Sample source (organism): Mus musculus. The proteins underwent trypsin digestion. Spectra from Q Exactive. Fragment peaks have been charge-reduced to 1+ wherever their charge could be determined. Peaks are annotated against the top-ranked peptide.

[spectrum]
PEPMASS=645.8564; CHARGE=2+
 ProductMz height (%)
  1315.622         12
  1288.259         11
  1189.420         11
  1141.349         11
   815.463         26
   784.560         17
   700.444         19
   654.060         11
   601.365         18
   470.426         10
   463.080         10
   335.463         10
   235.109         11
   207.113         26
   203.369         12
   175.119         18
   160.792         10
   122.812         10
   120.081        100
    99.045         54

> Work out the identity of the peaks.
175.119,y1
601.365,y5
700.444,y6
815.463,y7
235.109,b2
207.113,a2
120.081,F immonium

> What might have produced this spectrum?
FSLQDVAELLR
Match probability: 99%

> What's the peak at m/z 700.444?
What appears at m/z 700.444 is y6, namely the last 6 residues (VAELLR), charge 1+.